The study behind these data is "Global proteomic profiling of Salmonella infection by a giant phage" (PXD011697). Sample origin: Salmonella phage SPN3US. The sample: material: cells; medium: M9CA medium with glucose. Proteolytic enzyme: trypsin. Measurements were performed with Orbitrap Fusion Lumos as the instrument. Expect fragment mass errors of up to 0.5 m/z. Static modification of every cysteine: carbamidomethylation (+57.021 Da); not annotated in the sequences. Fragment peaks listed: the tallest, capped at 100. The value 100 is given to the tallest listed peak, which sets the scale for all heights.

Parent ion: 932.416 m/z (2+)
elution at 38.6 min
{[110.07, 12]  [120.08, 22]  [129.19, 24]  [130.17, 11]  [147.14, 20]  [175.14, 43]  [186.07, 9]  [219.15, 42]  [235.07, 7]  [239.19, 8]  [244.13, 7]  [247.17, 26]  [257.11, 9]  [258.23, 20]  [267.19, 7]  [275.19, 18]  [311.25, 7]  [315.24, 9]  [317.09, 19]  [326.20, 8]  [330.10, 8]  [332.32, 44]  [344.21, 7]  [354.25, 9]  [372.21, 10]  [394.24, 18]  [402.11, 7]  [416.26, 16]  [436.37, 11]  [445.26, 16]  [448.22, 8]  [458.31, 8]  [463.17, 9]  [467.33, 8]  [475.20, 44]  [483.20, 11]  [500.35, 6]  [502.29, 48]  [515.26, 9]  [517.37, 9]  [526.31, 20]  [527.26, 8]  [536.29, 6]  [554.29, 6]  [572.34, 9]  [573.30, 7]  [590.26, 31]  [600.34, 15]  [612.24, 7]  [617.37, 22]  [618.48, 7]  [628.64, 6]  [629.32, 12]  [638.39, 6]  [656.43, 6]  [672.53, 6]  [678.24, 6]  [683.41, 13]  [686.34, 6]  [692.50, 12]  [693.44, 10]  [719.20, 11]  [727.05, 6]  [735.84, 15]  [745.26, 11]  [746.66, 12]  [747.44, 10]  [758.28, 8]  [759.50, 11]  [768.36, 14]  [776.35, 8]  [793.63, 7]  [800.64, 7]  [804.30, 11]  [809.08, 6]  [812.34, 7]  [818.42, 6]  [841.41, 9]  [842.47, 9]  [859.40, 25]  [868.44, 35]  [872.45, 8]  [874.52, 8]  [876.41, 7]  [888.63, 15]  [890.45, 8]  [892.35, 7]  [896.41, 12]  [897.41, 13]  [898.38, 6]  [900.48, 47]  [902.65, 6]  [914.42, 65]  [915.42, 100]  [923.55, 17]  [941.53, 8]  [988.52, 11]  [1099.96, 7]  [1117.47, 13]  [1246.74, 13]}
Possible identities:
1) FVM[Oxidation]SHEEENQDGLGQK, probability 99%
Molecular formula: C77H118N22O30S | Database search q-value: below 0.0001 | Source protein: Uncharacterized protein (SPN3US_0070, G5DEG3) | Organism: Salmonella phage | Order not shown by the fragments: F1-V2, H5-E6
Peaks accounted for: 502.29 y5 | 332.32 y3 | 219.15 a2 | 590.26 a5 | 247.17 b2 | 859.40 y8 | 617.37 y6 | 147.14 y1 | 275.19 y2 | 394.24 b3 | 923.55 prec-H2O 2+ | 445.26 y4 | 600.34 y6-NH3 or b5-H2O | 735.84 y13 2+ | 1117.47 y10 | 692.50 y12 2+ | 110.07 Imm-H | 988.52 y9 | 745.26 y7 | 841.41 y8-H2O | 315.24 y3-NH3 | 463.17 b4-H2O | 257.11 y2-H2O | 618.48 y6 isotope | 876.41 b7